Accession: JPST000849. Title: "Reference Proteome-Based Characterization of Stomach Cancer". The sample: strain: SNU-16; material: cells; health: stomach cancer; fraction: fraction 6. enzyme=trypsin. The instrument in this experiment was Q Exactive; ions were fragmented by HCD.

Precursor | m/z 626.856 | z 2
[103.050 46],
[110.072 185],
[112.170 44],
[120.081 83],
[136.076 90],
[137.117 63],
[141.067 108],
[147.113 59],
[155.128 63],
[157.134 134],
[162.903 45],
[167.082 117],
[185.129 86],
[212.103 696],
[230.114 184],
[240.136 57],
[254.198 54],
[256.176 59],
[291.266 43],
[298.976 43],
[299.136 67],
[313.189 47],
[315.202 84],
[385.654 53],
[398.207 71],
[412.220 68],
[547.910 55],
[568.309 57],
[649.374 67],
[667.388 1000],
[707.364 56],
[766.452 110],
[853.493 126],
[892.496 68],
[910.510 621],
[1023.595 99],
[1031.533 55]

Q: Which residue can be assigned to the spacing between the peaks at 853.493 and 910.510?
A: The peaks are 57.017 apart, matching glycine (G) with residue mass 57.021.

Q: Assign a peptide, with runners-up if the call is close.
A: GTALGSVPGGSITK[Label:13C(6)15N(2)], probability 99%

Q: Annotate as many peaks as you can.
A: {"y1-H2O": 137.117, "b2-H2O": 141.067, "y1": 155.128, "int. AL-CO": 157.134, "int. AL": 185.129, "b3-H2O": 212.103, "b3": 230.114, "y2": 256.176, "int. PGGS": 299.136, "int. PGGSI": 412.220, "b7-H2O": 568.309, "y7-H2O": 649.374, "y7": 667.388, "y8": 766.452, "y9": 853.493, "y10-H2O": 892.496, "y10": 910.510, "y11": 1023.595}

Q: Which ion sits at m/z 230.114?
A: The ion b3 gives the peak at m/z 230.114; it corresponds to the first 3 residues (GTA), charge 1+.

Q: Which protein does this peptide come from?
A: Nuclear receptor corepressor 2 (NCOR2, Q9Y618), residues 1197 to 1210.

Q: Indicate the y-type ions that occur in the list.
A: y1, y2, y7, y8, y9, y10 and y11.